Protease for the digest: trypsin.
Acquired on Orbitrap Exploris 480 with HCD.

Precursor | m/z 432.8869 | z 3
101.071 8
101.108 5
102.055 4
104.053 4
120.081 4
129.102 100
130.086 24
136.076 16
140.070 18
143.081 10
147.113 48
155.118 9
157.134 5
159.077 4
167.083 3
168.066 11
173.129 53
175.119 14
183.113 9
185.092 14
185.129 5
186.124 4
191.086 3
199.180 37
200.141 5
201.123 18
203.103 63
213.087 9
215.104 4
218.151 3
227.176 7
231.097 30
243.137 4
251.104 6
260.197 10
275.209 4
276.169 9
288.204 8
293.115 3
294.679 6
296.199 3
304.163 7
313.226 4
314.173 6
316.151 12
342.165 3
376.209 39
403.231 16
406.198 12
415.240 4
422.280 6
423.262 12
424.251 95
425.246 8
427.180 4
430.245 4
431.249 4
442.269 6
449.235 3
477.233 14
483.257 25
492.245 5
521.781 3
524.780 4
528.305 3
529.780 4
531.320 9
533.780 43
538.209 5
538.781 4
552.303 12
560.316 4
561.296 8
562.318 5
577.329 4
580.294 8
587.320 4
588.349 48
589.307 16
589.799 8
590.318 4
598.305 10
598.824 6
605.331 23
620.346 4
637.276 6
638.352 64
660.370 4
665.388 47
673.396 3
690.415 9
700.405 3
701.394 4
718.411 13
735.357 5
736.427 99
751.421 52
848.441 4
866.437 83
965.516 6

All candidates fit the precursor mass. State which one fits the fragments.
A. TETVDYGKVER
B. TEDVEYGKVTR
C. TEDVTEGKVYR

A

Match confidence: firm
Marked peaks: 175.119 = y1 +R; 304.163 = y2 +E; 403.231 = y3 +V; 531.320 = y4 +K; 588.349 = y5 +G; 294.679 = y5 2+; 751.421 = y6 +Y; 376.209 = y6 2+; 866.437 = y7 +D; 965.516 = y8 +V; 483.257 = y8 2+; 533.780 = y9 2+ +T; 598.305 = y10 2+ +E; 231.097 = b2 +TE; 848.441 = y7-H2O; 524.780 = y9-H2O 2+; 589.799 = y10-NH3 2+; 213.087 = b2-H2O; 203.103 = a2; 316.151 = internal TVD; 101.108 = imm K; 102.055 = imm E; 136.076 = imm Y
Probably co-isolated: KAIEYIK, charge 2, m/z 432.76; its peaks: 147.113 = y1; 200.141 = b2; 260.197 = y2; 313.226 = b3; 423.262 = y3; 442.269 = b4; 552.303 = y4; 605.331 = b5; 665.388 = y5; 718.411 = b6; 736.427 = y6